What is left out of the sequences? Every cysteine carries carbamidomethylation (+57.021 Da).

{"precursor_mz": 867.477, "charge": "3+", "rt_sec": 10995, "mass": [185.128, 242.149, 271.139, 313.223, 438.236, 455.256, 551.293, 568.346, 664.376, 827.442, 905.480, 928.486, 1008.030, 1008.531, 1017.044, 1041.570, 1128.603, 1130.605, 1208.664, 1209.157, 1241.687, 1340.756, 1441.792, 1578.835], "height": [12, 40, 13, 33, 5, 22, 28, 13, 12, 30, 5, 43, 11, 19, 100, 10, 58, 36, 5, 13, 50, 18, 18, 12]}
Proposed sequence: IAGVNIPDNKHTVISLTYIYGVGR
P(correct): 99%
Molecular formula: C118H190N32O34
Calculated mass: 2599.4122 Da
Intensity explained: 89%
Bond coverage: 14 of 23
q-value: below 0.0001
From protein: Small ribosomal subunit protein uS13 (rpsM, Q88QL3)
Location: 4-27
Taxon: Pseudomonas putida
Neutral mass: 2599.409 Da
Peak annotations:
551.293  y5
664.376  y6
827.442  y7
928.486  y8
1041.570  y9
1128.603  y10
1241.687  y11
1340.756  y12
1441.792  y13
1017.044  y18²⁺
1130.605  y20²⁺
185.128  b2
242.149  b3
455.256  b5
568.346  b6
1008.030  y18-H2O²⁺
1008.531  y18-NH3²⁺
438.236  b5-NH3
271.139  GVN internal

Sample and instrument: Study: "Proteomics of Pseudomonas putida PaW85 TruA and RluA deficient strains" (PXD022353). Source species: Pseudomonas putida KT2440. Conditions of this sample: strain: PaW85 (KT2440 isogenic); material: whole cells; genotype: truA deletion; medium: M9 glucose + casamino acids; time: mid-log phase. The protease used was trypsin. The data come from LTQ Orbitrap XL.